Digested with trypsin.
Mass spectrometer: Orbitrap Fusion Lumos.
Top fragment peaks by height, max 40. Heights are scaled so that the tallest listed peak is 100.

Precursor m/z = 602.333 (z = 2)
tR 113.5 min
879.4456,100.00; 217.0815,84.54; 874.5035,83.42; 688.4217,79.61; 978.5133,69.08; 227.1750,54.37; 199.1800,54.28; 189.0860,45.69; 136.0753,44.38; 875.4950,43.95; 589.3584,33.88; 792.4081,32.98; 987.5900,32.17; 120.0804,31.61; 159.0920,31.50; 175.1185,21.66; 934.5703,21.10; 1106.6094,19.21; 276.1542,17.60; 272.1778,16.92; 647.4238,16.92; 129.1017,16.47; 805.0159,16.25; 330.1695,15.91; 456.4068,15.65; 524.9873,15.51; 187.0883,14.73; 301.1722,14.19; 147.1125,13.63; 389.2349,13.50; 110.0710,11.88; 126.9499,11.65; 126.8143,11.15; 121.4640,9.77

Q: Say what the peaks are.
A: y(1) = 147.1125 | y(2) = 276.1542 | y(3) = 389.2349 | y(5) = 589.3584 | y(6) = 688.4217 | y(7) = 874.5035 | y(8) = 987.5900 | b(2) = 217.0815 | b(3) = 330.1695 | y(1)-H2O = 129.1017 | a(2) = 189.0860 | int. LI-CO = 199.1800 | int. LI = 227.1750 | imm W = 159.0920

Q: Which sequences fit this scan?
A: SELWVSLIEK
Probability correct: 99%
Not ruled out: n/a

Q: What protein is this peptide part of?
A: Calpain-7 (CAPN7, Q9Y6W3), residues 368 to 377.

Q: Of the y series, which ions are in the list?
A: y1, y2, y3, y5, y6, y7 and y8.

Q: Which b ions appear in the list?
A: b2 and b3.